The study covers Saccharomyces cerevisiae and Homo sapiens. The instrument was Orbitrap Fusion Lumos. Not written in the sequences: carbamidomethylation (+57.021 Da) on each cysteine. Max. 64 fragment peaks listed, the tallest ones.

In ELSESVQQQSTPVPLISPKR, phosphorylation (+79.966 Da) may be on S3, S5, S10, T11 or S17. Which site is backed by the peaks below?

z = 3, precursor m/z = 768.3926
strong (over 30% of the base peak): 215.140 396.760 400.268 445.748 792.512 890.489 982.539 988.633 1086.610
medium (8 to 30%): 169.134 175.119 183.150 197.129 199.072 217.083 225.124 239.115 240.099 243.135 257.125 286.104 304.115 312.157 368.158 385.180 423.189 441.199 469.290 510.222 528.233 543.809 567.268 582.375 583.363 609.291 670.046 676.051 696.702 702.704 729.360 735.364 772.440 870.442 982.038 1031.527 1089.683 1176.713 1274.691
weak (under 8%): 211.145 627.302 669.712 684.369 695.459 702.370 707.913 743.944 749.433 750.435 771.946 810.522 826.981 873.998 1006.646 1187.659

With the modification at S17, the peptide reads ELSESVQQQSTPVPLIS(ph)PKR. Judged by y7^2 at 445.748, y7 at 890.489 and y9 at 1086.610, the fit is to S17 and not to T11. S17 fits y7^2 at 445.748, y7 at 890.489 and y9 at 1086.610; the alternative, S10, fails to. A fit to y7^2 at 445.748, y7 at 890.489 and y9 at 1086.610 is obtained with S17 and not with S5.

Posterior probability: 0.99
Fragment annotation:
792.512,y7-98
890.489,y7
988.633,y9-98
215.140,a2
445.748,y7^2
1086.610,y9
396.760,y7-98^2
400.268,y3
982.539,y18-98^2 M+1
197.129,int PV
312.157,b3-18
982.038,y18-98^2
217.083,int SE
175.119,y1
169.134,int PV-28
286.104,int SES-18
1176.713,y11-98
243.135,b2
582.375,y5-98
257.125,int QQ
199.072,int SE-18
469.290,y4-98
1089.683,y10-98
1274.691,y11
567.268,y4
225.124,b2-18
441.199,b4-18
304.115,int SES
183.150,int PL-28
528.233,b5-18
385.180,int QQQ
543.809,y9^2
873.998,y16-98^2
627.302,b6-18
211.145,int PL
695.459,y6-98
1187.659,y10